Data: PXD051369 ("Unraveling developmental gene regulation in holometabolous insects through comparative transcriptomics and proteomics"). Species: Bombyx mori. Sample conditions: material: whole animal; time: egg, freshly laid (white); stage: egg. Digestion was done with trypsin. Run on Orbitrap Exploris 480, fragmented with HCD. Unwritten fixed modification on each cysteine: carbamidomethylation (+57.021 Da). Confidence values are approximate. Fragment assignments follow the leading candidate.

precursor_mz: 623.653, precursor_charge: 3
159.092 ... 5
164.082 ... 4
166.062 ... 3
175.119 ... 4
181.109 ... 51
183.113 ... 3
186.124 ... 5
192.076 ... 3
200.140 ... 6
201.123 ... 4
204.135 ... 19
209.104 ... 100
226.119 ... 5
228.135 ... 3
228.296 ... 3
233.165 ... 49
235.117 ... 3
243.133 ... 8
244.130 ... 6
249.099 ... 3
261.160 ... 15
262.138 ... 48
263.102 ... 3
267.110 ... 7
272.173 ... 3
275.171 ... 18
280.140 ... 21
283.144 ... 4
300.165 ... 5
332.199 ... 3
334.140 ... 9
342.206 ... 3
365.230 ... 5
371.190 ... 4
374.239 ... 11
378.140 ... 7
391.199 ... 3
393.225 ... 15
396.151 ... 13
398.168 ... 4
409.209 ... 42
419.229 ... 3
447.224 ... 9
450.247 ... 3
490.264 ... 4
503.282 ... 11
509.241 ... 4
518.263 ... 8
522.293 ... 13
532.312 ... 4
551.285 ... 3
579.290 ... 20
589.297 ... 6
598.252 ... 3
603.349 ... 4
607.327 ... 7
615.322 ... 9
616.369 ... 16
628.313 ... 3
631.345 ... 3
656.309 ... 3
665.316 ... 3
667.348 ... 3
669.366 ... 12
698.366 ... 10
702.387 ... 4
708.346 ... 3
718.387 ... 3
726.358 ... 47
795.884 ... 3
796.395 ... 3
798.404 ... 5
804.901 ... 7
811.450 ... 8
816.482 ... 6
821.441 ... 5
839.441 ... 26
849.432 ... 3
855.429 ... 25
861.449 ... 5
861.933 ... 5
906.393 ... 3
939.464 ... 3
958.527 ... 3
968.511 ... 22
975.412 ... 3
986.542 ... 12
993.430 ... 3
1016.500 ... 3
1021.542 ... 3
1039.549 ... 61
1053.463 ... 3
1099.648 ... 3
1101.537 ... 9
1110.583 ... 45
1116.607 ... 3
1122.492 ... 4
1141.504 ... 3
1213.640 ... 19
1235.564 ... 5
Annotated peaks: {"204.135": "y2", "275.171": "y3", "374.239": "y4", "503.282": "y5", "616.369": "y6", "365.230": "y7²⁺", "816.482": "y8", "1116.607": "y12", "1213.640": "y13", "607.327": "y13²⁺", "804.901": "y16²⁺", "861.449": "y17²⁺", "261.160": "b2", "656.309": "b5", "1053.463": "b10", "861.933": "b17²⁺", "186.124": "y2-H2O", "667.348": "y14-NH3²⁺", "795.884": "y16-H2O²⁺", "796.395": "y16-NH3²⁺", "1122.492": "b11-H2O", "1235.564": "b12-H2O", "233.165": "a2", "628.313": "a5", "228.135": "int(VAG)", "342.206": "int(LEV)", "378.140": "int(EEH-H2O)", "396.151": "int(EEH)", "398.168": "int(PGGAD)"}
Top hit: FLEEHPGGADSLLEVAGK
Probability: 99%
Mods: none
Molecular formula: C83H129N21O28
Explained intensity: 24%
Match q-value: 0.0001
Neutral mass: 1867.937 Da
Stretches of unproven order: E3-H5, G7-D10
Likely also present: HAALGEFIFDK [z=2] - b2 209.104, b3 280.140, b4 393.225, y3 409.209, b5 450.247, y4 522.293, b6 579.290, y5 669.366, b7 726.358, y6 798.404, b8 839.441, y7 855.429, y8 968.511, y9 1039.549, b10 1101.537, y10 1110.583